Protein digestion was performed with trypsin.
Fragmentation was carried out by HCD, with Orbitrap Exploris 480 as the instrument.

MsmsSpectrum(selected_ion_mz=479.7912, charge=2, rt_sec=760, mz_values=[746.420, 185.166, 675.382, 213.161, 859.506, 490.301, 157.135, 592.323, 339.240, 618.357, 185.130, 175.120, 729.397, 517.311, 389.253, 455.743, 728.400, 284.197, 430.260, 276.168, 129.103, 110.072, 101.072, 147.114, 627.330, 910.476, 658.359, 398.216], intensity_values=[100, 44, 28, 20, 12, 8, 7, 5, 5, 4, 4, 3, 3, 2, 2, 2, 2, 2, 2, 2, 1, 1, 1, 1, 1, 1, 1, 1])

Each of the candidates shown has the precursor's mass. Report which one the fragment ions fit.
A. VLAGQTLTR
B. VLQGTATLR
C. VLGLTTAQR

Option: A; peptide: VLAGQTLTR.

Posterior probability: 0.99
What each peak is: Q immonium (101.072); internal LA-CO (157.135); y(1) (175.120); internal LA (185.130); a(2) (185.166); b(2) (213.161); y(2) (276.168); b(3) (284.197); y(3) (389.253); y(8)++ (430.260); y(4) (490.301); y(5) (618.357); y(6)-NH3 (658.359); y(6) (675.382); y(7)-NH3 (729.397); y(7) (746.420); y(8) (859.506)